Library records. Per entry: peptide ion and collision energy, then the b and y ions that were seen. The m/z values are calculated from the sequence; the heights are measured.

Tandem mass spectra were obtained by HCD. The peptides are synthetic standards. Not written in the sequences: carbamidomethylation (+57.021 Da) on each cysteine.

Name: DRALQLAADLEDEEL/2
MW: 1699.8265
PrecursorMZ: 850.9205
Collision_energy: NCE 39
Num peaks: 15
132.102 201 y1+
272.135 81 b2+
343.172 35 b3+
384.722 82 b7++
420.240 25 b8++
456.257 124 b4+
584.315 334 b5+
697.399 265 b6+
768.436 237 b7+
839.473 241 b8+
954.500 999 b9+
1067.584 94 b10+
1196.627 130 b11+
1311.654 223 b12+
1440.697 46 b13+

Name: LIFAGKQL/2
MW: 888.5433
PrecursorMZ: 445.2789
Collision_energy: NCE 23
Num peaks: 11
132.102 119 y1+
227.175 398 b2+
260.160 27 y2+
332.195 125 y6++
374.244 58 b3+
388.255 17 y3+
388.737 15 y7++
516.314 170 y5+
663.382 999 y6+
758.456 48 b7+
776.466 51 y7+

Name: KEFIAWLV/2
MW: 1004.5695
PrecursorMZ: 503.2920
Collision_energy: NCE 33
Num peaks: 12
118.086 698 y1+
231.170 497 y2+
258.145 63 b2+
295.171 8 b5++
388.211 92 b6++
405.213 70 b3+
417.250 22 y3+
444.753 7 b7++
518.297 222 b4+
589.334 500 b5+
775.414 999 b6+
888.498 257 b7+

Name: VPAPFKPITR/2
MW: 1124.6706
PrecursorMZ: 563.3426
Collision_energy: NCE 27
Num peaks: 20
175.119 35 y1+
197.128 203 b2+
268.166 162 b3+
276.167 11 y2+
307.703 7 y5++
365.218 13 b4+
381.237 7 y6++
389.251 2 y3+
429.763 825 y7++
465.282 302 y8++
486.303 157 y4+
512.287 11 b5+
513.808 999 y9++
614.398 52 y5+
640.382 23 b6+
761.467 43 y6+
858.520 345 y7+
929.557 200 y8+
951.566 7 b9+
1026.609 41 y9+

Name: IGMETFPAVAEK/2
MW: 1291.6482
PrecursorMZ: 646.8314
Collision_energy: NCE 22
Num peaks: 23
147.113 59 y1+
171.113 128 b2+
276.155 65 y2+
302.153 195 b3+
347.193 279 y3+
431.196 407 b4+
446.261 55 y4+
496.258 38 y9++
517.298 19 y5+
532.244 154 b5+
561.779 529 y10++
590.289 76 y11++
614.351 991 y6+
679.312 227 b6+
761.419 667 y7+
847.402 34 b8+
862.467 999 y8+
946.470 78 b9+
991.509 641 y9+
1017.507 17 b10+
1122.550 115 y10+
1146.550 37 b11+
1179.571 453 y11+

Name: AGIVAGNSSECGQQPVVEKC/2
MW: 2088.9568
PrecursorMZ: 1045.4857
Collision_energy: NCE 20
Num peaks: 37
179.048 20 y1+
242.150 125 b3+
307.143 286 y2+
341.218 146 b4+
412.255 172 b5+
436.186 523 y3+
469.277 60 b6+
535.254 386 y4+
583.320 74 b7+
634.323 33 y5+
670.352 59 b8+
731.376 999 y6+
757.384 31 b9+
811.351 12 y14++
839.862 99 y15++
859.434 161 y7+
875.380 302 y16++
886.427 78 b10+
924.914 221 y17++
956.465 26 b19++
981.456 36 y18++
987.493 33 y8+
1044.514 114 y9+
1046.457 162 b11+
1103.479 19 b12+
1204.545 175 y10+
1231.537 165 b13+
1333.588 86 y11+
1359.596 595 b14+
1420.620 146 y12+
1507.652 130 y13+
1555.717 216 b16+
1621.694 78 y14+
1654.785 251 b17+
1678.716 242 y15+
1749.753 153 y16+
1783.828 111 b18+

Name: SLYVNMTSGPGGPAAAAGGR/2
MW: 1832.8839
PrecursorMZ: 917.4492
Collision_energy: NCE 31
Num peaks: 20
175.119 163 y1+
201.123 314 b2+
289.162 150 y3+
360.199 204 y4+
364.187 524 b3+
431.236 185 y5+
463.255 99 b4+
502.273 122 y6+
577.298 71 b5+
670.363 263 y8+
708.339 94 b6+
727.385 172 y9+
784.406 85 y10+
881.459 999 y11+
938.480 870 y12+
1025.512 872 y13+
1126.560 879 y14+
1257.600 371 y15+
1371.643 609 y16+
1470.712 58 y17+